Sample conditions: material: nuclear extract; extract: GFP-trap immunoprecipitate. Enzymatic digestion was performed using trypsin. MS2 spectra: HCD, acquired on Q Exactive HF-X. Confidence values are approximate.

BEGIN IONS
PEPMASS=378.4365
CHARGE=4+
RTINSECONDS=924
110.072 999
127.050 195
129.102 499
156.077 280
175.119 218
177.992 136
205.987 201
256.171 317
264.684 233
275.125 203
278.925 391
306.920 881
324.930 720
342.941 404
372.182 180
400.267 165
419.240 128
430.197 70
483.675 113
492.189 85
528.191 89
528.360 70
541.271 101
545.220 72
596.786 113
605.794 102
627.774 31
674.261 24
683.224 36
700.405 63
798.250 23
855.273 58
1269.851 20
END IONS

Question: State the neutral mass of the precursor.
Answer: Using (m/z − 1.00728) × 4, the mass is 1509.717 Da.

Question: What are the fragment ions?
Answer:
* 400.267 = y3 +RPK
* 528.360 = y4 +K
* 264.684 = y4++
* 700.405 = y6 +GD
* 419.240 = y7++ +H
* 541.271 = y9++ +DE
* 605.794 = y10++ +E
* 430.197 = b4
* 545.220 = b5 +D
* 674.261 = b6 +E
* 492.189 = b9++ +HGD
* 129.102 = y1-H2O
* 256.171 = y4-NH3++
* 596.786 = y10-H2O++
* 528.191 = b5-NH3
* 483.675 = b9-NH3++
* 110.072 = imm. H

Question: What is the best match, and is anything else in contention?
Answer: KGDEDEHGDKRPK, 99%

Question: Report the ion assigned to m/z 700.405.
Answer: The peak at m/z 700.405 is assigned to y6, which represents the last 6 residues (GDKRPK), charge 1+.